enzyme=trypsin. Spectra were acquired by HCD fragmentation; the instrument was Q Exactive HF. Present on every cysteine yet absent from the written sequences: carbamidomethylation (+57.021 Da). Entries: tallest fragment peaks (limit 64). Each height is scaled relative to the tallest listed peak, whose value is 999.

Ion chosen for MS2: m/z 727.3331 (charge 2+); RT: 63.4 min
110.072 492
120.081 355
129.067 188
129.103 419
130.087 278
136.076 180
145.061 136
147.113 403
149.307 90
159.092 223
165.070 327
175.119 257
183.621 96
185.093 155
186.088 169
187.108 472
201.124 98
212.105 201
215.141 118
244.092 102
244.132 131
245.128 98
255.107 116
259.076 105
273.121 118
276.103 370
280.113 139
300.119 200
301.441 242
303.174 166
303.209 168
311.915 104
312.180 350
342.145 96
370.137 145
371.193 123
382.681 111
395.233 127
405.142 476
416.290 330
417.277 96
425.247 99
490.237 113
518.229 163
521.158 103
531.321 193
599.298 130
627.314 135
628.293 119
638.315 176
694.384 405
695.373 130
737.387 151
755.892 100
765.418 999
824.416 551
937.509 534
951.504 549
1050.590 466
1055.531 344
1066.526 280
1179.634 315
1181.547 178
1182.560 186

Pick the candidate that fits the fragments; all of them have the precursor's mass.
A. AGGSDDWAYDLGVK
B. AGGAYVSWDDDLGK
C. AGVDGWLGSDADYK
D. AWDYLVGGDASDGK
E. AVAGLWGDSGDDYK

Candidate A. Count the b and y ions that match: 11 for A, 3 for B, 2 for C, 1 for D and 1 for E.

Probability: 99%
Peak assignments:
y7: 765.418
y8: 951.504
y1-H2O: 129.103
y6: 694.384
y1: 147.113
y4: 416.290
y9: 1066.526
y1-NH3: 130.087
imm(W): 159.092
y5: 531.321
b2: 129.067
y10 M+1: 1182.560
imm(Y): 136.076
y10: 1181.547
b3: 186.088
y3: 303.209
b5-H2O: 370.137
b4: 273.121
b4-H2O: 255.107
a4: 245.128